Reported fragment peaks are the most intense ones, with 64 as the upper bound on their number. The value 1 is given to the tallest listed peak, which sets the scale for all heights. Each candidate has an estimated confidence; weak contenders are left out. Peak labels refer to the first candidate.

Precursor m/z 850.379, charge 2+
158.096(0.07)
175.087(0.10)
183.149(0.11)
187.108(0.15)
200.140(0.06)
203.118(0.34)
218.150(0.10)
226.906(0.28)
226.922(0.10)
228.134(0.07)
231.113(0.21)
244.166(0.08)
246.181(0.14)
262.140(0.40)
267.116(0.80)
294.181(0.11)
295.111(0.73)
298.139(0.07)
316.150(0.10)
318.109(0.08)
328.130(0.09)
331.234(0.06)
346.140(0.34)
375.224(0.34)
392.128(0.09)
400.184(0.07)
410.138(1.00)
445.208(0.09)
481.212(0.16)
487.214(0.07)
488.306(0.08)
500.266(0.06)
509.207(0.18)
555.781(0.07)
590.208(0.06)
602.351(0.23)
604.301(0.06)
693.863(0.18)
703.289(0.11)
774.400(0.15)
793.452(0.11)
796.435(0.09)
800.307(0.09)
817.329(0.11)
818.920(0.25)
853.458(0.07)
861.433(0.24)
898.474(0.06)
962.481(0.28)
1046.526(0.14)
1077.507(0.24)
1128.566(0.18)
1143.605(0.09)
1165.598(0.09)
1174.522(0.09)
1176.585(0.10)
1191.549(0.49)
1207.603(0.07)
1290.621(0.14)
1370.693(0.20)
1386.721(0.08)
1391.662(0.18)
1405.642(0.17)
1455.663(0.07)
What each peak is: b3+ at 410.138 | a2+ at 267.116 | b2+ at 295.111 | y11+ at 1191.549 | y2+ at 262.140 | y3+ at 375.224 | b3-CH4SO+ at 346.140 | y9+ at 962.481 | y10+ at 1077.507 | y8+ at 861.433 | y5+ at 602.351 | b2-CH4SO+ at 231.113 | b4+ at 509.207 | y13+ at 1405.642 | a4+ at 481.212 | y7+ at 774.400 | y12+ at 1290.621 | b3-H2O+ at 392.128 | y11-NH3+ at 1174.522 | b4-CH4SO+ at 445.208 | y4+ at 488.306 | internal-NI at 228.134 | internal-GDNI at 400.184 | internal-NI-CO at 200.140
Putative peptide: M[+15.9949]FDVNDTSGDNIIDK 99%
Modified residues: oxidation on M1 | Chemical formula: C70H110N18O29S | Theoretical neutral mass: 1698.7407 Da | Share of listed intensity explained: 59% | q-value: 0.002 | Neutral mass: 1698.743 Da | Specificity: one end was not made by the enzyme | Residues whose order the peaks leave open: M1-F2, G9-D10, D14-K15

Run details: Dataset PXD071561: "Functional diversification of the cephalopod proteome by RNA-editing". Sampled organism(s): Doryteuthis pealeii. Protease used: trypsin. Instrument: Orbitrap Exploris 480 (fragmentation by HCD).